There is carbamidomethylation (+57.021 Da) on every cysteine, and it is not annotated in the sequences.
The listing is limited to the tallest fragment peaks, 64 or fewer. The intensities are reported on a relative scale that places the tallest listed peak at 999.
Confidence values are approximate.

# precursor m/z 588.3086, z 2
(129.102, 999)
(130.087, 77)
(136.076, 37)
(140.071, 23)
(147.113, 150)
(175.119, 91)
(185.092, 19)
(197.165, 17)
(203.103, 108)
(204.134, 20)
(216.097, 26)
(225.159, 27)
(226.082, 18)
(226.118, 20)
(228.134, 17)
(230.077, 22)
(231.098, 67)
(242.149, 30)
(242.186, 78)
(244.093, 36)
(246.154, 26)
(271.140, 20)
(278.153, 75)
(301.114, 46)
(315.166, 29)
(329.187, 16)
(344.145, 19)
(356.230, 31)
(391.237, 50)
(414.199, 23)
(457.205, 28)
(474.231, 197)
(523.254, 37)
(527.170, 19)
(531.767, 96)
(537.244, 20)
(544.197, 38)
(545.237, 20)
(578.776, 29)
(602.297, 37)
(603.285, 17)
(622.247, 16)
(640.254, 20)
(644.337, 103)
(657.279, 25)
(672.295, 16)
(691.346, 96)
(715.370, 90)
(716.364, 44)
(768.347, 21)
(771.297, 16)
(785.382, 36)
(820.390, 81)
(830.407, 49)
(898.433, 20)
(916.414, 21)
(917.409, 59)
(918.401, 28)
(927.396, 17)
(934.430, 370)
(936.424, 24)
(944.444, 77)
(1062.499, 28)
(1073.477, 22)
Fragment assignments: y(1)-H2O (129.102), y(8) (934.430), y(1) (147.113), y(9)^2 (531.767), y(6) (691.346), y(7) (820.390), b(2) (242.186), y(1)-NH3 (130.087), y(2) (278.153), y(8)-NH3 (917.409), y(3) (391.237), int(NEG) (301.114), y(9)-NH3^2 (523.254), b(7) (785.382), b(3) (356.230), b(2)-NH3 (225.159), int(GNEL) (414.199), y(8)-H2O (916.414), b(7)-NH3 (768.347)
Likeliest peptide: LKNEGNELMK
P(correct): 0.99
Mods: none; Elemental formula: C49H86N14O17S; Precursor error: +0.9 ppm; Protein: SGTA homodimerisation domain-containing protein (A0A8R2DLT3)
Likely also present: TENDAGIPSDR/2 at m/z 587.77, with y(1) (175.119), b(2) (231.098), y(4) (474.231), y(6) (644.337), y(7) (715.370), y(9) (944.444)

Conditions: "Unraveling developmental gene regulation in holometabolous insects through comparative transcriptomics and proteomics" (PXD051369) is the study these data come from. The sample was taken from Bombyx mori. Sample details: material: whole animal; time: egg, freshly laid (white); stage: egg. enzyme=trypsin. Spectra from Orbitrap Exploris 480, fragmentation method HCD.